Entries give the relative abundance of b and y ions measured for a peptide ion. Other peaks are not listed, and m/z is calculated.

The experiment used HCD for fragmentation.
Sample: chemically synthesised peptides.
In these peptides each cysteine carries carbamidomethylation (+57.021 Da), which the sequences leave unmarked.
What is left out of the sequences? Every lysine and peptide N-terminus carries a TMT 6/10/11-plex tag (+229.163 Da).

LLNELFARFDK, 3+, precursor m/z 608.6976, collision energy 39
mz:319.689 int:3 [y3(2+)], mz:343.254 int:57 [b1], mz:376.276 int:100 [y1], mz:397.740 int:7 [y4(2+)], mz:433.258 int:10 [y5(2+)], mz:456.338 int:26 [b2], mz:491.303 int:36 [y2], mz:506.793 int:6 [y6(2+)]
mz:563.335 int:88 [y7(2+)], mz:570.381 int:31 [b3], mz:593.861 int:33 [b8(2+)], mz:627.856 int:8 [y8(2+)], mz:638.371 int:60 [y3], mz:667.395 int:3 [b9(2+)], mz:684.877 int:18 [y9(2+)], mz:699.424 int:83 [b4]
mz:724.909 int:48 [b10(2+)], mz:741.419 int:47 [y10(2+)], mz:794.472 int:2 [y4], mz:812.508 int:40 [b5], mz:865.509 int:2 [y5], mz:959.576 int:10 [b6], mz:1012.578 int:1 [y6], mz:1030.613 int:4 [b7]
mz:1125.662 int:1 [y7]

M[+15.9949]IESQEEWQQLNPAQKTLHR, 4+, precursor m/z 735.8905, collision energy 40
mz:175.119 int:46 [y1], mz:312.178 int:14 [y2], mz:377.206 int:27 [b1], mz:393.910 int:2 [y8(3+)], mz:425.262 int:7 [y3], mz:442.287 int:4 [y5(2+)], mz:490.290 int:37 [b2], mz:506.317 int:9 [y6(2+)]
mz:526.310 int:10 [y4], mz:541.835 int:8 [y7(2+)], mz:590.362 int:100 [y8(2+)], mz:619.332 int:56 [b3], mz:647.383 int:56 [y9(2+)], mz:703.925 int:43 [y10(2+)], mz:706.364 int:23 [b4], mz:767.954 int:29 [y11(2+)]
mz:831.984 int:18 [y12(2+)], mz:834.423 int:30 [b5], mz:883.568 int:7 [y5], mz:925.023 int:10 [y13(2+)], mz:963.465 int:26 [b6], mz:989.545 int:3 [y14(2+)], mz:1011.626 int:6 [y6], mz:1054.066 int:1 [y15(2+)]
mz:1082.663 int:5 [y7], mz:1092.508 int:51 [b7], mz:1179.716 int:33 [y8], mz:1278.587 int:4 [b8], mz:1293.759 int:12 [y9], mz:1406.843 int:4 [y10], mz:1534.901 int:2 [y11]

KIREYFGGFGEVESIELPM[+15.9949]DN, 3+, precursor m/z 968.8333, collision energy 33
mz:133.061 int:1 [y1], mz:248.088 int:3 [y2], mz:395.123 int:11 [y3], mz:492.176 int:100 [y4], mz:587.428 int:2 [b1], mz:605.260 int:8 [y5], mz:648.397 int:1 [b6(2+)], mz:705.419 int:2 [b8(2+)]
mz:778.953 int:3 [b9(2+)], mz:807.464 int:2 [b10(2+)], mz:871.985 int:24 [b11(2+)], mz:921.519 int:9 [b12(2+)], mz:986.041 int:22 [b13(2+)], mz:1029.557 int:28 [b14(2+)], mz:1086.099 int:17 [b15(2+)], mz:1150.620 int:83 [b16(2+)]
mz:1207.162 int:20 [b17(2+)]

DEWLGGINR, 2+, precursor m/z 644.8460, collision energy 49
mz:175.119 int:87 [y1], mz:289.162 int:10 [y2], mz:345.197 int:100 [b1], mz:402.246 int:3 [y3], mz:459.267 int:4 [y4], mz:474.240 int:96 [b2], mz:516.289 int:10 [y5], mz:629.373 int:6 [y6]
mz:660.319 int:37 [b3], mz:773.403 int:7 [b4], mz:815.452 int:5 [y7], mz:830.425 int:10 [b5], mz:887.446 int:7 [b6], mz:944.495 int:7 [y8]

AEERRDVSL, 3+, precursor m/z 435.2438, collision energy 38
mz:132.102 int:43 [y1], mz:219.134 int:35 [y2], mz:301.207 int:51 [b1], mz:358.200 int:14 [b4(2+)], mz:373.219 int:22 [y6(2+)], mz:430.250 int:100 [b2], mz:436.251 int:11 [b5(2+)], mz:437.741 int:43 [y7(2+)]
mz:493.764 int:5 [b6(2+)], mz:543.299 int:8 [b7(2+)], mz:559.292 int:19 [b3], mz:589.330 int:3 [y5]

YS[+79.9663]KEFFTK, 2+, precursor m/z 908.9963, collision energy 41
mz:376.276 int:100 [y1], mz:393.234 int:56 [b1], mz:477.323 int:71 [y2], mz:624.392 int:49 [y3], mz:629.384 int:17 [y6(2+)], mz:771.460 int:50 [y4], mz:900.503 int:23 [y5], mz:1257.761 int:4 [y6]

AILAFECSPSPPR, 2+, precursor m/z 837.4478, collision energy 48
mz:175.119 int:19 [y1], mz:272.172 int:7 [y2], mz:301.207 int:100 [b1], mz:369.224 int:17 [y3], mz:414.291 int:48 [b2], mz:456.257 int:2 [y4], mz:527.375 int:30 [b3], mz:553.309 int:7 [y5]
mz:598.413 int:26 [b4], mz:640.341 int:3 [y6], mz:745.481 int:7 [b5], mz:800.372 int:4 [y7], mz:874.524 int:4 [b6], mz:1076.483 int:1 [y9], mz:1147.520 int:2 [y10], mz:1260.604 int:1 [y11]